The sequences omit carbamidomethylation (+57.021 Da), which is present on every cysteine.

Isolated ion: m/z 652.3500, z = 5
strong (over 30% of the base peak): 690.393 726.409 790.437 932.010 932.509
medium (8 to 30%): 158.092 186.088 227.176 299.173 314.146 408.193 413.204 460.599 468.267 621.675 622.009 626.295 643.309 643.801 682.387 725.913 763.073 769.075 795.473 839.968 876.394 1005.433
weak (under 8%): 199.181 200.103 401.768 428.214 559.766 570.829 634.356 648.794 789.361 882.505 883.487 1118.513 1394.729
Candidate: ILAAQGQLSAQ[+0.9840]GGAQPSVEAPAAPRPTATQLTR
Match probability: 0.40
Other contenders: ILAAQGQLSAQGGAQ[+0.9840]PSVEAPAAPRPTATQLTR 0.35; ILAAQGQLSAQGGAQPSVEAPAAPRPTATQLTR picked at isotope +1 0.15
Organism: Homo sapiens; Neutral mass: 3256.714 Da
Annotation (best match): y1-NH3 = 158.092, internal QG = 186.088, a2 = 199.181, internal AQ = 200.103, b2 = 227.176, internal GQL = 299.173, internal QGQ = 314.146, internal PSVE = 413.204, y13 3+ = 460.599, y10 2+ = 570.829, y18 3+ = 621.675, y18 3+ iso1 = 622.009, b7 = 682.387, y13 2+ = 690.393, y14 2+ = 725.913, y14 2+ iso1 = 726.409, y23 3+ = 769.075, y7 = 790.437, b8 = 795.473, y16 2+ = 839.968, b9 = 882.505, y17 2+ = 883.487, y18 2+ = 932.010, y18 2+ iso1 = 932.509

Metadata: The sample originates from Homo sapiens. Proteolysis was carried out with trypsin. Peptides were fragmented with HCD.